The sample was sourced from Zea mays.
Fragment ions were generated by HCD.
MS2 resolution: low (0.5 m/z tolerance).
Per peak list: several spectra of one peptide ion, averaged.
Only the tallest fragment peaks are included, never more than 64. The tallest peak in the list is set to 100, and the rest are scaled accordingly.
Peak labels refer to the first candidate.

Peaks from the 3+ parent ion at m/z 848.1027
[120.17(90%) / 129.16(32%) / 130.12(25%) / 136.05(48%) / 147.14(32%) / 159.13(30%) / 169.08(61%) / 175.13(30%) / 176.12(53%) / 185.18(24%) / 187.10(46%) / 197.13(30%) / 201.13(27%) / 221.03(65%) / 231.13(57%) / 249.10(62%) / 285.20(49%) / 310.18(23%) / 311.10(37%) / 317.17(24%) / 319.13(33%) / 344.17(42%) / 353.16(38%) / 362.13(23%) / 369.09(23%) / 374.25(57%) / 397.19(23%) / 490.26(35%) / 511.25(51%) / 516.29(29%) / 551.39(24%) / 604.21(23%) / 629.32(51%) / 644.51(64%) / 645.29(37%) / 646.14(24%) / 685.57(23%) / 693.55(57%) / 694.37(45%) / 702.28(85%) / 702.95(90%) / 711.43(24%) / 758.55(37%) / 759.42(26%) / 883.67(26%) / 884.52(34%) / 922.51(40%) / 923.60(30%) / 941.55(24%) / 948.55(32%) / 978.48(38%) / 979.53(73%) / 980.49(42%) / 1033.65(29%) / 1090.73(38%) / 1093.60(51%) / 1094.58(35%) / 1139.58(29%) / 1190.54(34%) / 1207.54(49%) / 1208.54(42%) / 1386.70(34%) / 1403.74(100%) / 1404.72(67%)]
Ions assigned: 147.14 = y(1) | 317.17 = y(3) | 159.13 = y(3)++ | 374.25 = y(4) | 511.25 = y(5) | 711.43 = y(7) | 922.51 = y(9) | 979.53 = y(10) | 490.26 = y(10)++ | 1093.60 = y(11) | 1207.54 = y(12) | 604.21 = y(12)++ | 1403.74 = y(14) | 702.28 = y(14)++ | 883.67 = y(17)++ | 948.55 = y(18)++ | 1033.65 = y(20)++ | 249.10 = b(2) | 362.13 = b(3) | 1139.58 = b(10) | 231.13 = b(2)-H2O | 344.17 = b(3)-H2O | 516.29 = b(5)-H2O | 629.32 = b(6)-H2O | 221.03 = a(2) | 120.17 = immonium F | 136.05 = immonium Y | 923.60 = y(9) M+1 | 980.49 = y(10) M+1 | 1094.58 = y(11) M+1 | 1208.54 = y(12) M+1 | 1404.72 = y(14) M+1
Sequence: FTLN(+0.98)GLEYSLPVNNGPNSLHGGLK (70%); or FTLNGLEYSLPVNN(+0.98)GPNSLHGGLK (25%)
The site of the modification is ambiguous.